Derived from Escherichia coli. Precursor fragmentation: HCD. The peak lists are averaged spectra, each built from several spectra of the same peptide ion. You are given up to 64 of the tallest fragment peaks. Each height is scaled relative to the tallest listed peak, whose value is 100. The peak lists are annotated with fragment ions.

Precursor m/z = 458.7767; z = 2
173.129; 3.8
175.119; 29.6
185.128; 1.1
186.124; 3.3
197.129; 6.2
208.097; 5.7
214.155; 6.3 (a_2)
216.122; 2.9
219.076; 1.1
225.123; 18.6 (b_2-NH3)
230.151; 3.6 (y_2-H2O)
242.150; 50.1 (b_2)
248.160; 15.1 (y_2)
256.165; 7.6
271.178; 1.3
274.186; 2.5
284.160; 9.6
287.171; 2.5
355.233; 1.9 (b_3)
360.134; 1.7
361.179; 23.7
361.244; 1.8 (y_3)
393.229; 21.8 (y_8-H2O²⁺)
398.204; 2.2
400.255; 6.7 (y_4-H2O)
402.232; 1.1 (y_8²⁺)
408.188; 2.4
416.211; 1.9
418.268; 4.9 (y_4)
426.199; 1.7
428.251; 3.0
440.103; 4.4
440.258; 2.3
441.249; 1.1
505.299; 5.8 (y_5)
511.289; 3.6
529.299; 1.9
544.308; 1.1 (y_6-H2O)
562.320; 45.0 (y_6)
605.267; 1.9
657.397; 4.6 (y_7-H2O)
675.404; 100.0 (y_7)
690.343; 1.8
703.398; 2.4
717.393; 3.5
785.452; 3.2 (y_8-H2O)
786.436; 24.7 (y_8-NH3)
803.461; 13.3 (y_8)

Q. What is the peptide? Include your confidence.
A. IQIGSGITK
ID confidence: confident, 99%
Could also be: none in contention

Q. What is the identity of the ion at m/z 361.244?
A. m/z 361.244 = y_3; the last 3 residues (ITK), charge 1+.

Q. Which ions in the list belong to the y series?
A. y2, y3, y4, y5, y6, y7 and y8.

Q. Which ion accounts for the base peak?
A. You are looking at y_7 at m/z 675.404, which corresponds to the last 7 residues (IGSGITK), charge 1+.